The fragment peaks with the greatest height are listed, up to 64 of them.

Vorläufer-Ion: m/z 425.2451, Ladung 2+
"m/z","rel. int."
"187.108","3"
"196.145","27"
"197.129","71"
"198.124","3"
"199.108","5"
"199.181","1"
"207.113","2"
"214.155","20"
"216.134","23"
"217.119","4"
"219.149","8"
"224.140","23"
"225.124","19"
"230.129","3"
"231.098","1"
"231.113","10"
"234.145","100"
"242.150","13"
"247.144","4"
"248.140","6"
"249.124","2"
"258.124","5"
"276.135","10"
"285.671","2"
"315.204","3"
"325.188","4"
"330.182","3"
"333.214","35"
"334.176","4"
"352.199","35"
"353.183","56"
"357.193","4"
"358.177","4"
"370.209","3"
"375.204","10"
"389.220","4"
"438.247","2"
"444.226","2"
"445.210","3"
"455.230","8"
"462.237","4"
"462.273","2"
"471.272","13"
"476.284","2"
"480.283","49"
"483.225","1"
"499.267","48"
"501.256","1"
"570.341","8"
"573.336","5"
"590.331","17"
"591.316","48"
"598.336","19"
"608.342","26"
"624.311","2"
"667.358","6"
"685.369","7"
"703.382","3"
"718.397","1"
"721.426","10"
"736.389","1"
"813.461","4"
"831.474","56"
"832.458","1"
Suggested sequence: QLQFVSK
Match probability: 99%
Elemental formula: C39H64N10O11 | Calculated mass: 848.4756 Da | Organism: Saccharomyces cerevisiae | Residues the ladder does not order: none
Annotation: {"234.145": "y2", "333.214": "y3", "480.283": "y4", "608.342": "y5", "721.426": "y6", "242.150": "b2", "370.209": "b3", "703.382": "b6", "216.134": "y2-18", "217.119": "y2-17", "315.204": "y3-18", "462.273": "y4-18", "590.331": "y5-18", "591.316": "y5-17", "224.140": "b2-18", "225.124": "b2-17", "352.199": "b3-18", "353.183": "b3-17", "499.267": "b4-18", "598.336": "b5-18", "685.369": "b6-18", "214.155": "a2", "187.108": "int VS", "219.149": "int FV-28", "247.144": "int FV", "248.140": "int QF-28", "276.135": "int QF", "334.176": "int FVS", "375.204": "int QFV", "389.220": "int LQF", "462.237": "int QFVS"}

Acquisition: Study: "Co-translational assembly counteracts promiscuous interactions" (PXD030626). Sampled organism(s): Saccharomyces cerevisiae. Sample details: material: affinity pull-down eluate. For digestion, trypsin was used. Note that the instrument was Orbitrap Fusion Lumos. The peak lists were processed by MaxQuant, which moves fragments of known charge to their 1+ m/z.